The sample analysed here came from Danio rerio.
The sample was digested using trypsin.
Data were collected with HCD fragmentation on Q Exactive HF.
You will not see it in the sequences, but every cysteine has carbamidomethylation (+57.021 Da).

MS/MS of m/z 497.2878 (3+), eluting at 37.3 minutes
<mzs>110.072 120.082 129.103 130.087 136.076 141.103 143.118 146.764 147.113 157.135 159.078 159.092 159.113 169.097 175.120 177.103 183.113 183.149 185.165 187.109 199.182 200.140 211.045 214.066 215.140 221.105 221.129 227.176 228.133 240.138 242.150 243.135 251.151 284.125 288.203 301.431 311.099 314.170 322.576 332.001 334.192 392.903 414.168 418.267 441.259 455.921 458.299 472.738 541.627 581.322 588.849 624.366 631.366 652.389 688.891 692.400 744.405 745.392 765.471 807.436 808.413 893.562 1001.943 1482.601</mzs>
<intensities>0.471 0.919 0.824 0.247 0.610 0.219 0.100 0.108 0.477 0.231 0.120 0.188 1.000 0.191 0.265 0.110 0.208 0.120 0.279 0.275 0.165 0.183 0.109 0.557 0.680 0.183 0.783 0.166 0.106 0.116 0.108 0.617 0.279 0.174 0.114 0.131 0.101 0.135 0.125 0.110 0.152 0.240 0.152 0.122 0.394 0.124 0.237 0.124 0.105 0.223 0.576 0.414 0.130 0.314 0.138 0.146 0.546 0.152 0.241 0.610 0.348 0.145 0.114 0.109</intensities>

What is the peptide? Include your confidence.
LEAPADKINLHLR
Estimated confidence: 0.99
Alternative assignments: none

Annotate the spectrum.
110.072,immonium H
175.120,y1
215.140,a2
243.135,b2
284.125,internal PAD
288.203,y2
314.170,b3
392.903,y10^3+
588.849,y10^2+
624.366,y11^2+
652.389,y5
688.891,y12^2+
765.471,y6
893.562,y7